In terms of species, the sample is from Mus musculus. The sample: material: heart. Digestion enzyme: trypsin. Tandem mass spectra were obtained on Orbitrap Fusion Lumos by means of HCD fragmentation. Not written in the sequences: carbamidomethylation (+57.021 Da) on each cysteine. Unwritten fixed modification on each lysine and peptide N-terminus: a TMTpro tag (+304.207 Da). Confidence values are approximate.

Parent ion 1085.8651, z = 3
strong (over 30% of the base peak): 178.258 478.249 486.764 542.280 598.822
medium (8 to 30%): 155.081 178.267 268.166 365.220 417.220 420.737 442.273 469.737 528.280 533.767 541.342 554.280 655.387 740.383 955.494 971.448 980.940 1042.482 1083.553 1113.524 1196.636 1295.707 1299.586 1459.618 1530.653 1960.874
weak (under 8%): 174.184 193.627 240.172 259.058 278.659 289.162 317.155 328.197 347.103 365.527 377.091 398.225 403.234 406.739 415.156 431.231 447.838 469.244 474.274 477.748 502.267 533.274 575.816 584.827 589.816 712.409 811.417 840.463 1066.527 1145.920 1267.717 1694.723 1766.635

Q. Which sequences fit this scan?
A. HVNGQDQIVPGLYACGEAACASVHGANR
ID confidence: 0.99

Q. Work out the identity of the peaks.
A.
ion	m/z
int PG	155.081
int PGL	268.166
y2	289.162
b3^2	328.197
int CGE	347.103
int NGQD	415.156
y4	417.220
b5^2	420.737
int PGLY	431.231
b1	442.273
b6-H2O^2	469.244
b6-NH3^2	469.737
b6^2	478.249
int PGLYA	502.267
b7-H2O^2	533.274
b7-NH3^2	533.767
b2	541.342
b7^2	542.280
y5	554.280
b8-H2O^2	589.816
b8^2	598.822
b3	655.387
b4	712.409
y7	740.383
y8	811.417
b5	840.463
b6	955.494
y9	971.448
y19^2	980.940
y10	1042.482
b7-NH3	1066.527
b7	1083.553
y11	1113.524
b8	1196.636
a9	1267.717
b9	1295.707
y13	1299.586
y14	1459.618
y15	1530.653
y19	1960.874